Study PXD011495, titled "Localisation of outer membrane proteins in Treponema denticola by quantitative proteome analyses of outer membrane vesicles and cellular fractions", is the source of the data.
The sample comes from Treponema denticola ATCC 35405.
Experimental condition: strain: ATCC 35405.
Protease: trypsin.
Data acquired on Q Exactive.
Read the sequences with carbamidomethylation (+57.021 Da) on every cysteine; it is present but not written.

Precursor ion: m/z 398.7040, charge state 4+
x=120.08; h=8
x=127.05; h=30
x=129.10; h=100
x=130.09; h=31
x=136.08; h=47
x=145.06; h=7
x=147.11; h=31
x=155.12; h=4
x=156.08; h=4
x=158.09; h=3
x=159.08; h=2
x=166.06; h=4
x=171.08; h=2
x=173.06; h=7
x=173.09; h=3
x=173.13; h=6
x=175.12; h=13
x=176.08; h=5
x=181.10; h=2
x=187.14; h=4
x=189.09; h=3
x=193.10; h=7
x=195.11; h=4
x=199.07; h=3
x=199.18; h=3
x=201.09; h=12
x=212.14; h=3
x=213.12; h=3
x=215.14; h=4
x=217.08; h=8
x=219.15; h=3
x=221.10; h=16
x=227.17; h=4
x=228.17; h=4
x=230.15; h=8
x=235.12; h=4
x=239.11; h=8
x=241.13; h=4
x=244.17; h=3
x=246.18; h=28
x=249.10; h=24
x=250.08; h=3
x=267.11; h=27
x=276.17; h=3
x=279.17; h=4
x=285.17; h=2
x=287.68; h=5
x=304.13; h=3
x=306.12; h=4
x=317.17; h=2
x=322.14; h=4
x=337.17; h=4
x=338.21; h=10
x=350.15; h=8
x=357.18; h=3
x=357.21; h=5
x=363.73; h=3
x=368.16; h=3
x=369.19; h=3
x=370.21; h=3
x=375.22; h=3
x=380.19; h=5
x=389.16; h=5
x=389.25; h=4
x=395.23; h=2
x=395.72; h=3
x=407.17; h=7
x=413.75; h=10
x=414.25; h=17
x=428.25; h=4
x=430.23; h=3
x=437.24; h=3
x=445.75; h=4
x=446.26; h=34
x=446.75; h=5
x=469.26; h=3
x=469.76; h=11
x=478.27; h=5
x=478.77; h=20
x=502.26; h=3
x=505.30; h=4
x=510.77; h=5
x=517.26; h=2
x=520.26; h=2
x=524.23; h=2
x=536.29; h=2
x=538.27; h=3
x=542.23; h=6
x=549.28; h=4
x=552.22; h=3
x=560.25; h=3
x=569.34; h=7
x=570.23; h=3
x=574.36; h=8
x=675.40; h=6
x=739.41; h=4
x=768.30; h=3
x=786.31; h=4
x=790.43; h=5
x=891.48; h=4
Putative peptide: IEHTGYTDTKAEVK
How sure: 99%
Modified residues: none
Molecular formula: C69H110N18O25
Precursor error: -1.3 ppm
Species: Treponema denticola
Observed mass: 1590.787 Da
Residues whose order the peaks leave open: I1-H3, T4-G5
Assignments: y1-H2O = 129.10; y1-NH3 = 130.09; immonium Y = 136.08; y1 = 147.11; a2 = 215.14; y2-H2O = 228.17; y2 = 246.18; y5-NH3^2+ = 279.17; y5^2+ = 287.68; int TGY = 322.14; y6^2+ = 338.21; int EHT-H2O = 350.15; y3-H2O = 357.21; int EHT = 368.16; y3 = 375.22; b3 = 380.19; y7^2+ = 395.72; y4-H2O = 428.25; int TKAE = 430.23; y8-H2O^2+ = 437.24; y4 = 446.26; b5-H2O = 520.26; b5 = 538.27; y5 = 574.36; y6 = 675.40; y7 = 790.43; y8 = 891.48